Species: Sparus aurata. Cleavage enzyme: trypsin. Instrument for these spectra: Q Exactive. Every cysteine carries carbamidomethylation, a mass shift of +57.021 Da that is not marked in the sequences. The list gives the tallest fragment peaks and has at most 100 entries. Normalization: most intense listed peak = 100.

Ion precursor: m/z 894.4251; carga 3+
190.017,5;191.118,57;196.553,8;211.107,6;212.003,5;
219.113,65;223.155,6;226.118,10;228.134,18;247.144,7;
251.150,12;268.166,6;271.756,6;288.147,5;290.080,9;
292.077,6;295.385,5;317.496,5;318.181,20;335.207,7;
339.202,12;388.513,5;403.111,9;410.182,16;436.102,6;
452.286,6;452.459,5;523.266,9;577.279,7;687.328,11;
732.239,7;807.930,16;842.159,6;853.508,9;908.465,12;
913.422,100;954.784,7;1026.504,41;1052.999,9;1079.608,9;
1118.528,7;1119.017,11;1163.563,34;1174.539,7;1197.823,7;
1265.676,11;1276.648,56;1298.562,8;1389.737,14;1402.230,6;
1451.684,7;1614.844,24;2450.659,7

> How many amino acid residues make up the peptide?
The peptide is 22 residues long.

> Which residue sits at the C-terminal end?
Arginine, written R.

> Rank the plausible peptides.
{"AFVQMCESNPQILHLPEMSFFR": "99%"}

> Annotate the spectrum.
y7 = 913.422 | b2 = 219.113 | a2 = 191.118 | y10 = 1276.648 | y8 = 1026.504 | y9 = 1163.563 | y13 = 1614.844 | b3 = 318.181 | internal VQ = 228.134 | y13^2+ = 807.930 | y11 = 1389.737 | y15^2+ = 908.465 | internal PQI = 339.202 | internal LH = 251.150 | y5 = 687.328 | internal PQ = 226.118 | y17^2+ = 1052.999 | internal CE = 290.080 | y18^2+ = 1118.528 | internal FV = 247.144 | b5 = 577.279 | internal PQIL = 452.286 | internal MC = 292.077 | internal LH-CO = 223.155

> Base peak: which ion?
At m/z 913.422: y7, corresponding to the last 7 residues (PEMSFFR), charge 1+.

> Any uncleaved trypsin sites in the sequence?
None were missed.

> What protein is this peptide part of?
ST13 Hsp70 interacting protein (st13, A0A671VZD4), residues 11 to 32.

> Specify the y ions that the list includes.
y5, y7, y8, y9, y10, y11, y13, y15, y17 and y18.